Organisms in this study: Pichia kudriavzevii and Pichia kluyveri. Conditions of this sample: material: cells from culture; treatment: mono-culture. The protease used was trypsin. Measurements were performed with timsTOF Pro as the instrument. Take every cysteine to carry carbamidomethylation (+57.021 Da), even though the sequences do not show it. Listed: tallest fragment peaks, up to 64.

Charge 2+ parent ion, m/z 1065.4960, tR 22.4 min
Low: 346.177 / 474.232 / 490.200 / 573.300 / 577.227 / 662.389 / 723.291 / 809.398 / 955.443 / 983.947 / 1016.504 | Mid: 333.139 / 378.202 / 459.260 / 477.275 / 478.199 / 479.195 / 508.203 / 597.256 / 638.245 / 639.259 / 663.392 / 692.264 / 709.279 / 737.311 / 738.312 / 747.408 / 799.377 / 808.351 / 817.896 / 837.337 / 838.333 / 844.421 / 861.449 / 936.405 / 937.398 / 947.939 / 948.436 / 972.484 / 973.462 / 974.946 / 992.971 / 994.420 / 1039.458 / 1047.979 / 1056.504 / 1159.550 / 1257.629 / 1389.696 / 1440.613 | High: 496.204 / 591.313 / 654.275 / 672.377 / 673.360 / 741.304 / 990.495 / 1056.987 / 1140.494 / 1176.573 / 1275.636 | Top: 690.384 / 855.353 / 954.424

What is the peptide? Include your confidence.
IYTVNVGNEWVNSGTYDAQ (0.99)

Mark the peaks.
| m/z | ion |
|---|---|
| 333.139 | y3 +DAQ |
| 496.204 | y4 +Y |
| 597.256 | y5 +T |
| 654.275 | y6 +G |
| 741.304 | y7 +S |
| 855.353 | y8 +N |
| 954.424 | y9 +V |
| 1140.494 | y10 +W |
| 1440.613 | y13 +GNE |
| 378.202 | b3 +IYT |
| 477.275 | b4 +V |
| 591.313 | b5 +N |
| 690.384 | b6 +V |
| 747.408 | b7 +G |
| 861.449 | b8 +N |
| 990.495 | b9 +E |
| 1176.573 | b10 +W |
| 1275.636 | b11 +V |
| 1389.696 | b12 +N |
| 478.199 | y4-H2O |
| 723.291 | y7-H2O |
| 837.337 | y8-H2O |
| 838.333 | y8-NH3 |
| 936.405 | y9-H2O |
| 937.398 | y9-NH3 |
| 459.260 | b4-H2O |
| 573.300 | b5-H2O |
| 672.377 | b6-H2O |
| 673.360 | b6-NH3 |
| 844.421 | b8-NH3 |
| 972.484 | b9-H2O |
| 973.462 | b9-NH3 |
| 1159.550 | b10-NH3 |
| 1257.629 | b11-H2O |
| 662.389 | a6 |
| 1056.504 | prec-H2O++ |
| 1056.987 | prec-NH3++ |